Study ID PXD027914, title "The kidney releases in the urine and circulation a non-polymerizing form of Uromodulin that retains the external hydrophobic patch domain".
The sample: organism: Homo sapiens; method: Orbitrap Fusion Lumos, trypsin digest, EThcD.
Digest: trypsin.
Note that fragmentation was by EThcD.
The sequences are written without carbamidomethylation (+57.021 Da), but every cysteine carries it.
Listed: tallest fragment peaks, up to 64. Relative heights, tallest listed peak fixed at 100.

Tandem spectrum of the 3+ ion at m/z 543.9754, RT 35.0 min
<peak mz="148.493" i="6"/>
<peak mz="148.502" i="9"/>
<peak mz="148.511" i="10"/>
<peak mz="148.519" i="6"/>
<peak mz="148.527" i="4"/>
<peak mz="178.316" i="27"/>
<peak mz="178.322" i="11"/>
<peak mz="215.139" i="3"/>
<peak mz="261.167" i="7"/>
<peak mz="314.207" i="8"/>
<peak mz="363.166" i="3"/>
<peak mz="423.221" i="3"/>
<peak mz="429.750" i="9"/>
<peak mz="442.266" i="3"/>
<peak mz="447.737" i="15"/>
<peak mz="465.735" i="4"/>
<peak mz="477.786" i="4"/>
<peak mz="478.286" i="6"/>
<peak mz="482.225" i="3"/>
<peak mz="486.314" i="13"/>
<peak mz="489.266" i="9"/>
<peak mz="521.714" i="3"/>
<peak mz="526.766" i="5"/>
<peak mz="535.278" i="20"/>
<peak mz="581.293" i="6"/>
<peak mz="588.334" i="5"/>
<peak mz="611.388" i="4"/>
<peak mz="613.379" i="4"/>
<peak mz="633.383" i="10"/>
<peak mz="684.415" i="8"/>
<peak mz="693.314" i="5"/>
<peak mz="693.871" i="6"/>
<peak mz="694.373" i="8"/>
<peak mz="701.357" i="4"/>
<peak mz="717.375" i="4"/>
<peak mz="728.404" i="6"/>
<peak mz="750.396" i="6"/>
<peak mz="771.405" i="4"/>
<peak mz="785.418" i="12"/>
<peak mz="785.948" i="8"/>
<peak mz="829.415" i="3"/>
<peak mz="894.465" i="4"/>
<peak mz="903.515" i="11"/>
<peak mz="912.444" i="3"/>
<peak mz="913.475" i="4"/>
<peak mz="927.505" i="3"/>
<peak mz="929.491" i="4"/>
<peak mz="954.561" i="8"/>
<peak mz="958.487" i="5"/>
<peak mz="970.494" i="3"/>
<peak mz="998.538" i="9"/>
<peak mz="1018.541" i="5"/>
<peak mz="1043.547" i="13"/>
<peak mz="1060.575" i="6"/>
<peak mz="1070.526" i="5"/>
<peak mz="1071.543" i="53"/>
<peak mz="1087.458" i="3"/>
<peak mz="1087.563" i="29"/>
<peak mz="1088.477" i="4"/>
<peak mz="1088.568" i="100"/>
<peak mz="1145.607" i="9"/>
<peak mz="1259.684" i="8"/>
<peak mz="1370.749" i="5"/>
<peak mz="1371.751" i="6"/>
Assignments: 613.379 z5+; 728.404 z6+; 927.505 z8+; 998.538 z9+; 1145.607 z10+; 1370.749 z12+; 261.167 c2+; 486.314 c4+; 633.383 c5+; 903.515 c8+; 1018.541 c9+; 1259.684 c11+; 694.373 c12++; 1371.751 z12+ isotope
ID: RSKPFAAQDLQQLK
Match confidence: 99%
Modifications: none
Monoisotopic mass: 1628.8998 Da
Error: +2.8 ppm
Intensity explained: 17%
Bonds covered: 8 of 13
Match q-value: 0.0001
Measured neutral mass: 1628.904 Da
Residues the ladder does not order: R1-S2, K3-P4, A7-Q8, L10-Q11, L13-K14